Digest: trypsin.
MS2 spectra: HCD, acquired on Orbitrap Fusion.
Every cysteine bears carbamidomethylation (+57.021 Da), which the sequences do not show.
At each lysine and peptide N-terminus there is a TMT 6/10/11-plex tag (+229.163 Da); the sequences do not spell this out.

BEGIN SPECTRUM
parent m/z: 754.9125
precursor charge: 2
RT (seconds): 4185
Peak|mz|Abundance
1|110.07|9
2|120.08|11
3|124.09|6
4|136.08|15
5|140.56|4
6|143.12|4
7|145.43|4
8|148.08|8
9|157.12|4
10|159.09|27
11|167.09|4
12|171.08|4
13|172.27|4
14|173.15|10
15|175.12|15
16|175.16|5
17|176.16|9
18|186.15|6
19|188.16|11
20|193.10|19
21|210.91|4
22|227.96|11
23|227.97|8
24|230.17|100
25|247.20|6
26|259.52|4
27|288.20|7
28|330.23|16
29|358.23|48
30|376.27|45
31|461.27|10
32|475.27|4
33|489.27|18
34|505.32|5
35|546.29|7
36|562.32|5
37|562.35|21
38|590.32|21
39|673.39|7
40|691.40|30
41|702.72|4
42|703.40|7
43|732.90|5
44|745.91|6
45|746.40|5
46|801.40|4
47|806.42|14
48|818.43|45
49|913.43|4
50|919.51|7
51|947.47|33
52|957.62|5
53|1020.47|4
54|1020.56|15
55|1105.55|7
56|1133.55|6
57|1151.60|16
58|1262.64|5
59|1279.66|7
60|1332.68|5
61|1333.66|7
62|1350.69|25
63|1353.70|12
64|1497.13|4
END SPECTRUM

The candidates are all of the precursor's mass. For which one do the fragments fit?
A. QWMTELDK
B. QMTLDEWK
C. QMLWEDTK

The answer is QMTLDEWK, option B. Matched fragment ions of the b and y series: 4 for A, 14 for B and 6 for C.

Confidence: confident
Assignments: 159.09 imm W, 230.17 tag ion, 330.23 a1, 358.23 b1, 376.27 y1, 461.27 a2, 489.27 b2, 562.32 a3, 562.35 y2, 590.32 b3, 673.39 y3-H2O, 691.40 y3, 703.40 b4, 745.91 prec-H2O++, 746.40 prec-NH3++, 801.40 b5-NH3, 806.42 y4, 818.43 b5, 919.51 y5, 947.47 b6, 1020.56 y6, 1105.55 a7, 1133.55 b7, 1151.60 y7